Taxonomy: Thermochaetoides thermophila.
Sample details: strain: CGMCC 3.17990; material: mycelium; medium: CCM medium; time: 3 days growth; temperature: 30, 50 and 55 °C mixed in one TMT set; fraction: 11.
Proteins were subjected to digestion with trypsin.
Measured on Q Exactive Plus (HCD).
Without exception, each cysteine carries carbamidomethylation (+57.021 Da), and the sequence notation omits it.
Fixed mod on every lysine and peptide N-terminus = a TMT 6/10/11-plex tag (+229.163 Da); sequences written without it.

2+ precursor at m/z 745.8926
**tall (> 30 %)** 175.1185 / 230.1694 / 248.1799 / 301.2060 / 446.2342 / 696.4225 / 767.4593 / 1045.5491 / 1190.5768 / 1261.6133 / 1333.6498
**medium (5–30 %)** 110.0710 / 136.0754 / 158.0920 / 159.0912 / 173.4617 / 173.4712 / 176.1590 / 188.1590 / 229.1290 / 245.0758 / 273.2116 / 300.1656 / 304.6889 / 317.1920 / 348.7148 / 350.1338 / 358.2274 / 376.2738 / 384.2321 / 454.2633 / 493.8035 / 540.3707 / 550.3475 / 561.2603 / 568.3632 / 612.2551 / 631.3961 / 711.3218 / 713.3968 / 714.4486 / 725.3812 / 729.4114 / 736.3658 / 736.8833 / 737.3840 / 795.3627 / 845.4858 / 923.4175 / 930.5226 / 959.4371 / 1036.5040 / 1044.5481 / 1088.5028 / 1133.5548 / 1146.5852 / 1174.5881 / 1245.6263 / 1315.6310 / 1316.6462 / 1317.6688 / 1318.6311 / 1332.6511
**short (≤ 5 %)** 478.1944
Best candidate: AGPLQAYDEAAR (high, 99%)
Modified residues: only the fixed ones | Chemical formula: C62[13C]4H104N17[15N]O21 | Calculated mass: 1489.7728 Da | Precursor mass error: -1.4 ppm | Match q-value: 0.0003 | Protein match: Peptidase S54 rhomboid domain-containing protein (CTHT_0060150, G0SEY6) | Position in protein: 294-305 | Taxon: Chaetomium thermophilum | Neutral mass: 1489.771 Da | Order not shown by the fragments: none
Marked peaks:
m/z 136.0754: immonium Y
m/z 158.0920: y1-NH3
m/z 175.1185: y1
m/z 229.1290: y2-NH3
m/z 230.1694: cleaved tag
m/z 245.0758: DE internal
m/z 273.2116: a1
m/z 300.1656: y3-NH3
m/z 301.2060: b1
m/z 317.1920: y3
m/z 350.1338: AYD internal
m/z 358.2274: b2
m/z 446.2342: y4
m/z 478.1944: QAYD internal
m/z 540.3707: a4
m/z 550.3475: b4-H2O
m/z 561.2603: y5
m/z 568.3632: b4
m/z 696.4225: b5
m/z 736.8833: p-H2O²⁺
m/z 737.3840: p-NH3²⁺
m/z 767.4593: b6
m/z 795.3627: y7
m/z 923.4175: y8
m/z 930.5226: b7
m/z 1036.5040: y9
m/z 1045.5491: b8
m/z 1133.5548: y10
m/z 1174.5881: b9
m/z 1190.5768: y11
m/z 1245.6263: b10